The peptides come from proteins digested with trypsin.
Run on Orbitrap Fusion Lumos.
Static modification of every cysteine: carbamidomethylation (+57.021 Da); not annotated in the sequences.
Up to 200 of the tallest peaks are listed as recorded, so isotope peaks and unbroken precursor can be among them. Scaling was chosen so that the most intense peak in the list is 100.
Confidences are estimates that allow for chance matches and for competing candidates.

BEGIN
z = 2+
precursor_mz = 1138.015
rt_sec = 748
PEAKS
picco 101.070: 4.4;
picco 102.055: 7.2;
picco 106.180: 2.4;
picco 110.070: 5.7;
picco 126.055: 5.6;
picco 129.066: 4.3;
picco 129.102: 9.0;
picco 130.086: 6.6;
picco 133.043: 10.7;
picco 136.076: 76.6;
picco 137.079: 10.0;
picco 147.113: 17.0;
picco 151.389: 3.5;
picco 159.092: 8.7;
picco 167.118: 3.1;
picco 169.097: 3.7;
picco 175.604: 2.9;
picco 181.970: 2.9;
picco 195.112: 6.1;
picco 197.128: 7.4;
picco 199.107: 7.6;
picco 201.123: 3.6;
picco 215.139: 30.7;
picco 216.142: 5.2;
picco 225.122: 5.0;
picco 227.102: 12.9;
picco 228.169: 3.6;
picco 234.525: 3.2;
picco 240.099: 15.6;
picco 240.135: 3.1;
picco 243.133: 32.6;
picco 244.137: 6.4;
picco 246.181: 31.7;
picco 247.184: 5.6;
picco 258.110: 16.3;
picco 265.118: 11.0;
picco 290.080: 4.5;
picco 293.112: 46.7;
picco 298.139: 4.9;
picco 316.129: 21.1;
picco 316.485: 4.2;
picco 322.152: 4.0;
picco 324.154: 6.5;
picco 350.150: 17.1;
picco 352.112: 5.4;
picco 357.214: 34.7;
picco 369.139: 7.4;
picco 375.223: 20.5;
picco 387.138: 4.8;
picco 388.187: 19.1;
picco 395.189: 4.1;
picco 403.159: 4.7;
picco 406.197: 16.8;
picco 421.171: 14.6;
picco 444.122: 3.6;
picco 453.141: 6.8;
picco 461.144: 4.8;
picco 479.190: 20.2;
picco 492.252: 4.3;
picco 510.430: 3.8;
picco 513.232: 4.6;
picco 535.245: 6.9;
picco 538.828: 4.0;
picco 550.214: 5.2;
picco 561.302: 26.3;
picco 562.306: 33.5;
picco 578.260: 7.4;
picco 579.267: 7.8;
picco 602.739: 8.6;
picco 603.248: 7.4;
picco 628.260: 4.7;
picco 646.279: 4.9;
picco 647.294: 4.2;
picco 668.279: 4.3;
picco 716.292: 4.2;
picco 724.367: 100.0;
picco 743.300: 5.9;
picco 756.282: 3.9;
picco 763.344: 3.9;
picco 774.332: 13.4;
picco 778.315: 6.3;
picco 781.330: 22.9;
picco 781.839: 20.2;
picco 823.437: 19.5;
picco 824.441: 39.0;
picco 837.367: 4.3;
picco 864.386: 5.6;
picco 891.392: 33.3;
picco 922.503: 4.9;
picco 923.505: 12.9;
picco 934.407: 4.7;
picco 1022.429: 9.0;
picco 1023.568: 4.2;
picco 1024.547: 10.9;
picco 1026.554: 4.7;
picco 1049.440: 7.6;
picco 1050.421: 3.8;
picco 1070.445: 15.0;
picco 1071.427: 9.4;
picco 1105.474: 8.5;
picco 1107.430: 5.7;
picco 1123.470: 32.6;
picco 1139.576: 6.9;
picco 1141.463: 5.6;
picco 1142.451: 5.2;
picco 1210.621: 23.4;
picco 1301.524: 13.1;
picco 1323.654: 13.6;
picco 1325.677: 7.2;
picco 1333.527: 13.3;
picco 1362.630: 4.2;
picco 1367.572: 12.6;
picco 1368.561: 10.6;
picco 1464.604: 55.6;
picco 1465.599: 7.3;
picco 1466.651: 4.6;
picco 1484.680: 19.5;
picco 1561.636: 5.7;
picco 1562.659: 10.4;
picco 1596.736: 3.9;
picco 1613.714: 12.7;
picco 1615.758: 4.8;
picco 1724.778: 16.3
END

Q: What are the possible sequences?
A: ELYEQECNGETVVYWEVK, probability 0.99

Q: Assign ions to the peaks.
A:
Imm-Q: 101.070
a1: 102.055
y1-H2O: 129.102
y1-NH3: 130.086
Imm-C(cam): 133.043
Imm-Y: 136.076
Imm-Y M+1: 137.079
y1: 147.113
Imm-W: 159.092
a2: 215.139
a2 M+1: 216.142
b2-H2O: 225.122
y2-H2O: 228.169
b2: 243.133
b2 M+1: 244.137
y2: 246.181
y2 M+1: 247.184
y3-H2O: 357.214
y3: 375.223
b3-H2O: 388.187
int YEQ-H2O: 403.159
b3: 406.197
int YEQ: 421.171
int ECNG: 461.144
int YWE: 479.190
b4: 535.245
int YEQE: 550.214
y4: 561.302
int VYWE: 578.260
b5-NH3: 646.279
y5: 724.367
b6-H2O: 774.332
y6: 823.437
y7: 922.503
y11: 1323.654
y12-NH3: 1466.651

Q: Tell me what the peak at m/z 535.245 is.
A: Identity of m/z 535.245: b4 - the first 4 residues (ELYE), charge 1+.